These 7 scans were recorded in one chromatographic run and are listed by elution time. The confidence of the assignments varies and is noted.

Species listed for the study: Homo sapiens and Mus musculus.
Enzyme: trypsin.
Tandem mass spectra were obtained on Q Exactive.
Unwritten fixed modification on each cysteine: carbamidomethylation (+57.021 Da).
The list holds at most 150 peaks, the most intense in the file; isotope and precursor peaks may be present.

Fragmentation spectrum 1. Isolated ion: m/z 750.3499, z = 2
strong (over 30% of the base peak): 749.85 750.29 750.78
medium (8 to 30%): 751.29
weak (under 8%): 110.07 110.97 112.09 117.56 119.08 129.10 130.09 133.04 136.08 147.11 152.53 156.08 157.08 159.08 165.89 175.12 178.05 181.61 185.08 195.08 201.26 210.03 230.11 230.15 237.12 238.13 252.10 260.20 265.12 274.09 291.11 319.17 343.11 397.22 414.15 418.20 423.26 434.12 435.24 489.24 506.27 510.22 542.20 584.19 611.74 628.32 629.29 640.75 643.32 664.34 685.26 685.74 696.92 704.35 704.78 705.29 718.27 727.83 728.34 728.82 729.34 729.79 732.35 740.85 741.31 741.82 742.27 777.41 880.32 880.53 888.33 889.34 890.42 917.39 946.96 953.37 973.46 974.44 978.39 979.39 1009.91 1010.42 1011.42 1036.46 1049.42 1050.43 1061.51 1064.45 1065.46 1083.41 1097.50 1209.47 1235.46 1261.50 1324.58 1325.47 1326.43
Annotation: 112.09 [imm. R-NH3], 133.04 [imm. C(cam)], 136.08 [imm. Y], 159.08 [b2], 175.12 [y1], 418.20 [y3-NH3], 435.24 [y3], 489.24 [y4-NH3], 506.27 [y4], 664.34 [y6], 740.85 [prec-H2O^2], 749.85 [prec^2], 777.41 [y7], 1036.46 [a10], 1064.45 [b10], 1097.50 [y9], 1324.58 [b12]
Likeliest peptide: TGSRCCISAAPYR selected as M+1 [0.99]
Theoretical neutral mass: 1497.6817 Da

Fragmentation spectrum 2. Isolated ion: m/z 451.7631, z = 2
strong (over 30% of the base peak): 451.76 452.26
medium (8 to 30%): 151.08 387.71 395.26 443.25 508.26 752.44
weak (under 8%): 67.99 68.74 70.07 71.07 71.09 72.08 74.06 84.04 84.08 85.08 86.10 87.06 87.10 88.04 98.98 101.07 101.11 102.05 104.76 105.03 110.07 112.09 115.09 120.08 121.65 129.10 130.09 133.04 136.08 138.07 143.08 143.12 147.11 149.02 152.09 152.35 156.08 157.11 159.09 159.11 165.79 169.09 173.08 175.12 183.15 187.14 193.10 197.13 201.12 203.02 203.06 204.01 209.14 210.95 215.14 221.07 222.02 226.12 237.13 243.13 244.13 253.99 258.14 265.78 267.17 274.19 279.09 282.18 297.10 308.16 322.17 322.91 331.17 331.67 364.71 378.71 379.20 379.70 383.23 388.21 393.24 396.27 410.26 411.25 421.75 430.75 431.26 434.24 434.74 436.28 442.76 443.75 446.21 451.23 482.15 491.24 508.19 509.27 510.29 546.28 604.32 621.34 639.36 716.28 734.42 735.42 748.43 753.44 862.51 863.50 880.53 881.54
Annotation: no assignments
Likeliest peptide: not identified

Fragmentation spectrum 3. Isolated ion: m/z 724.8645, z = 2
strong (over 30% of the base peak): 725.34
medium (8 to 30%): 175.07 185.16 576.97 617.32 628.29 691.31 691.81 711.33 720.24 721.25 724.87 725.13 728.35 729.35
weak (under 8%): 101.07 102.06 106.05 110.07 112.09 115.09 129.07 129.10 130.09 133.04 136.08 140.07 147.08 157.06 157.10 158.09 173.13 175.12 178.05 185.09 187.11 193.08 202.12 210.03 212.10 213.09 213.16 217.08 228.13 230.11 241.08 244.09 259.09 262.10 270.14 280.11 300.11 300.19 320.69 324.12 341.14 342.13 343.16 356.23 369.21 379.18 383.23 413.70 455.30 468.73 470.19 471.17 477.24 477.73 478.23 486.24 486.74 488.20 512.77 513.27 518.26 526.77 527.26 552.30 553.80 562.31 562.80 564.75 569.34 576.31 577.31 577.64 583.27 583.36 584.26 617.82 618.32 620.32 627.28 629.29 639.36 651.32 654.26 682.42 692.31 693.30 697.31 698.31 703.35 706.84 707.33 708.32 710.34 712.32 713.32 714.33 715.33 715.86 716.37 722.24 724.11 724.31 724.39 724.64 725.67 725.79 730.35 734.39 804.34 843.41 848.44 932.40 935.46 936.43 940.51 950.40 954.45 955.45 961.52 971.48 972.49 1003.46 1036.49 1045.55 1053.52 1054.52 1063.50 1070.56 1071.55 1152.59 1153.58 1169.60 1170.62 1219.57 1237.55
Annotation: 101.07 [a1], 102.06 [imm. E], 106.05 [y1], 175.07 [y2-H2O], 193.08 [y2], 202.12 [a2], 212.10 [b2-H2O], 213.09 [b2-NH3], 230.11 [b2], 262.10 [y3-H2O], 280.11 [y3], 341.14 [b3-H2O], 342.13 [b3-NH3], 356.23 [internal-LNK], 379.18 [y4], 413.70 [b7-NH3^2], 455.30 [internal-KQVV], 470.19 [b4-H2O], 471.17 [b4-NH3], 477.24 [b8-H2O^2], 477.73 [b8-NH3^2], 478.23 [b8-NH3^2 13C], 486.24 [b8^2], 486.74 [b8^2 13C], 488.20 [b4], 526.77 [b9-H2O^2], 527.26 [b9-NH3^2], 576.31 [b10-H2O^2], 583.27 [b5-H2O], 584.26 [b5-NH3], 620.32 [b11-NH3^2], 697.31 [b6-H2O], 715.33 [b6], 715.86 [prec-H2O^2], 734.39 [y7], 843.41 [b7], 848.44 [y8], 954.45 [b8-NH3], 955.45 [b8-NH3 13C], 961.52 [y9], 971.48 [b8], 1053.52 [b9-NH3], 1070.56 [b9], 1152.59 [b10-NH3], 1169.60 [b10]
Likeliest peptide: QTEELNKQVVSSS [0.99]
Theoretical neutral mass: 1447.7155 Da

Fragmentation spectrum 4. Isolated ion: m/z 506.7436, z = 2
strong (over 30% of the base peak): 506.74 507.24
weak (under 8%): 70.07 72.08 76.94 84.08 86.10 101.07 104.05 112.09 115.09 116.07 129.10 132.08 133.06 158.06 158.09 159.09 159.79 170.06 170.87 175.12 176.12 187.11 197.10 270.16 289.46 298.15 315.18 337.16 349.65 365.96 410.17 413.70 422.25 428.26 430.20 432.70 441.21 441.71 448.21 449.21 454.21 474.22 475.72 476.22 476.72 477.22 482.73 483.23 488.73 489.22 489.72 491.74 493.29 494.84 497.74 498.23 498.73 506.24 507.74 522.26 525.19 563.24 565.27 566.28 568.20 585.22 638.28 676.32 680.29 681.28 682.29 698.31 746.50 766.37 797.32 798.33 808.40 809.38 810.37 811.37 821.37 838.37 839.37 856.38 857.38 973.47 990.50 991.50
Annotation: 84.08 [imm. K-NH3], 86.10 [imm. L/I], 112.09 [imm. R-NH3], 158.09 [y1-NH3], 159.09 [imm. W], 175.12 [y1], 176.12 [y1 13C], 298.15 [b2-NH3], 315.18 [b2], 413.70 [y7^2], 428.26 [b3], 430.20 [y4-H2O], 448.21 [y4], 449.21 [y4 13C], 497.74 [prec-H2O^2], 498.23 [prec-NH3^2], 498.73 [prec-NH3^2 13C], 506.74 [prec^2], 507.24 [prec^2 13C], 565.27 [b4], 566.28 [b4 13C], 568.20 [y5-NH3], 585.22 [y5], 680.29 [y6-H2O], 681.28 [y6-NH3], 682.29 [y6-NH3 13C], 698.31 [y6], 808.40 [y7-H2O], 809.38 [y7-NH3], 810.37 [a7], 811.37 [a7 13C], 838.37 [b7], 839.37 [b7 13C]
Likeliest peptide: WKIDGSER + a sodium ion in place of a proton (+21.982 Da) (site open) [0.90]

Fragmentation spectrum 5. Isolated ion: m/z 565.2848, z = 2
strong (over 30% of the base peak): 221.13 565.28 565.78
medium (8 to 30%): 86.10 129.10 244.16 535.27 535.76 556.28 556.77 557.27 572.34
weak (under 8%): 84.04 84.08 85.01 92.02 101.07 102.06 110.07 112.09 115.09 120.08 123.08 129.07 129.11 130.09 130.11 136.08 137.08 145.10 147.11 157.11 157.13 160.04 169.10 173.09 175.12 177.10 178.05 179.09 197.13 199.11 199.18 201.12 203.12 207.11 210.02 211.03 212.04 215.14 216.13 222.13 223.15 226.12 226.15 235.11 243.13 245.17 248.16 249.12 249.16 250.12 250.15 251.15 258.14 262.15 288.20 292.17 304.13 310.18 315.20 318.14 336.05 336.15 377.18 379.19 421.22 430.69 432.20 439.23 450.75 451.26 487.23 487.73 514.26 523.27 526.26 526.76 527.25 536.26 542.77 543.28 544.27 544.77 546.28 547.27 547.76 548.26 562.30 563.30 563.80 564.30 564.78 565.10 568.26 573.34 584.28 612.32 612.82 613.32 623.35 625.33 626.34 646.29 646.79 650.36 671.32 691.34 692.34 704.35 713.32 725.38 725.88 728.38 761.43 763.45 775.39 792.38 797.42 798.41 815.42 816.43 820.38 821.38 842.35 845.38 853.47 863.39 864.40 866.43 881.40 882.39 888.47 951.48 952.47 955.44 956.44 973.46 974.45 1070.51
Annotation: 84.04 [imm. E-H2O], 86.10 [imm. L/I], 102.06 [imm. E], 112.09 [imm. R-NH3], 129.11 [a1], 136.08 [imm. Y], 137.08 [imm. Y 13C], 157.11 [y1-H2O], 175.12 [y1], 288.20 [y2], 421.22 [y3-H2O], 430.69 [y6^2], 439.23 [y3], 487.23 [y7^2], 487.73 [y7^2 13C], 556.28 [prec-H2O^2], 556.77 [prec-NH3^2], 557.27 [prec-NH3^2 13C], 562.30 [b4], 563.30 [b4 13C], 565.28 [prec^2], 565.78 [prec^2 13C], 568.26 [y4], 691.34 [b5], 692.34 [b5 13C], 842.35 [b6], 955.44 [b7], 956.44 [y7-NH3], 973.46 [y7], 974.45 [y7 13C]
Likeliest peptide: RLYEEEIR, carrying a sodium ion in place of a proton (+21.982 Da) at an undetermined site [0.65] / something unlisted [0.35]

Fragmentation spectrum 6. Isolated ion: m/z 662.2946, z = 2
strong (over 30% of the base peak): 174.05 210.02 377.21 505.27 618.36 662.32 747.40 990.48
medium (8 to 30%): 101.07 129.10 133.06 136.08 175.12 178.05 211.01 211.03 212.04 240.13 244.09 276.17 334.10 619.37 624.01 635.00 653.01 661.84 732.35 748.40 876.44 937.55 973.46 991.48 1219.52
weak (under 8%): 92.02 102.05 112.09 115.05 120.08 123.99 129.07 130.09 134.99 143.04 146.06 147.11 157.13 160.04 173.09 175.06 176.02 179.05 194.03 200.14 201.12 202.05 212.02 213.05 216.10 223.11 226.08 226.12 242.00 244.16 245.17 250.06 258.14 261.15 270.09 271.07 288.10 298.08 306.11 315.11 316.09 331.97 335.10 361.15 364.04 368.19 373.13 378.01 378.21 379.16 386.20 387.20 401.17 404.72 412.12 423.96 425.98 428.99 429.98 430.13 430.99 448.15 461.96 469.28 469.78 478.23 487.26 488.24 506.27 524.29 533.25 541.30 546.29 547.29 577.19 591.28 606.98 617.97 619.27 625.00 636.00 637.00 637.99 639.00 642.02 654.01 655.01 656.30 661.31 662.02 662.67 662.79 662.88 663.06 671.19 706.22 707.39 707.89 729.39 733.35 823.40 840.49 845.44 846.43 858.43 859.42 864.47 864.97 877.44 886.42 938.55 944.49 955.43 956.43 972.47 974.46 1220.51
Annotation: 101.07 [imm. Q], 102.05 [imm. E], 112.09 [imm. R-NH3], 175.12 [y1], 276.17 [y2], 306.11 [a2], 316.09 [b2-H2O], 334.10 [b2], 335.10 [b2 13C], 373.13 [internal-NEE], 377.21 [y3], 378.21 [y3 13C], 430.13 [b3-H2O], 448.15 [b3], 487.26 [y4-H2O], 488.24 [y4-NH3], 505.27 [y4], 506.27 [y4 13C], 577.19 [b4], 618.36 [y5], 729.39 [y6-H2O], 747.40 [y6], 748.40 [y6 13C], 858.43 [y7-H2O], 859.42 [y7-NH3], 876.44 [y7], 877.44 [y7 13C], 972.47 [y8-H2O], 973.46 [y8-NH3], 974.46 [y8-NH3 13C], 990.48 [y8], 991.48 [y8 13C]
Likeliest peptide: DW[+31.9898]NEELQTTR [0.90]
Theoretical neutral mass: 1322.5739 Da

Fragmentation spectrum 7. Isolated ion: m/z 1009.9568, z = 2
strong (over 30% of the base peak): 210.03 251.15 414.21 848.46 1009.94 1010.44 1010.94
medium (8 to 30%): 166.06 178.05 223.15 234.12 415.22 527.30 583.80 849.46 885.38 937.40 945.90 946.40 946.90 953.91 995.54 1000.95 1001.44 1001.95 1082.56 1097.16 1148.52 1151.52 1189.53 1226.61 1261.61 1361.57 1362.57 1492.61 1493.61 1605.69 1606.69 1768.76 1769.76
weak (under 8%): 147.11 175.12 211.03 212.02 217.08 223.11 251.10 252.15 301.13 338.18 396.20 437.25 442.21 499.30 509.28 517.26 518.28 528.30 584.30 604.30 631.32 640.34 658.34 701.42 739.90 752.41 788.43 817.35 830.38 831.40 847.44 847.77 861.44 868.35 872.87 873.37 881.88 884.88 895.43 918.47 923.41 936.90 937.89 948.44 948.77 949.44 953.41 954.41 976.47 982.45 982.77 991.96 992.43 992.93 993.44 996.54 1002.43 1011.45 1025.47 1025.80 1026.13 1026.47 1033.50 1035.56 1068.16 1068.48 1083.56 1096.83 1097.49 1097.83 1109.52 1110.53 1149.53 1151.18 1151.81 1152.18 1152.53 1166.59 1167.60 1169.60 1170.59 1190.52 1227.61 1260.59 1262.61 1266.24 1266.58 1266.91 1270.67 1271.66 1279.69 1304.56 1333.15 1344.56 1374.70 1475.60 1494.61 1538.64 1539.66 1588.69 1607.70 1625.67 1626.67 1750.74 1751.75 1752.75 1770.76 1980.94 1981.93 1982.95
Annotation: 147.11 [y1], 223.15 [a2], 251.15 [b2], 252.15 [b2 13C], 396.20 [b3-H2O], 414.21 [b3], 415.22 [b3 13C], 499.30 [a4], 527.30 [b4], 604.30 [y5], 658.34 [b5], 788.43 [y7], 830.38 [b7], 872.87 [b15^2], 873.37 [b15^2 13C], 884.88 [y15^2], 885.38 [y15^2 13C], 936.90 [b16^2], 937.40 [b16^2 13C], 937.89 [b16^2 13C2], 953.41 [y16^2], 953.91 [y16^2 13C], 954.41 [y16^2 13C2], 1000.95 [prec-H2O^2], 1001.44 [prec-NH3^2], 1001.95 [prec-NH3^2 13C], 1189.53 [y10], 1304.56 [y11], 1361.57 [y12], 1362.57 [y12 13C], 1475.60 [y13-NH3], 1492.61 [y13], 1493.61 [y13 13C], 1494.61 [y13 13C2], 1605.69 [y14], 1606.69 [y14 13C], 1607.70 [y14 13C2], 1750.74 [y15-H2O], 1751.75 [y15-NH3], 1752.75 [y15-NH3 13C], 1768.76 [y15], 1769.76 [y15 13C], 1770.76 [y15 13C2]
Likeliest peptide: LHYIMGDYAEALSNQQK with a potassium ion in place of a proton (+37.956 Da) (unlocalised) [0.90]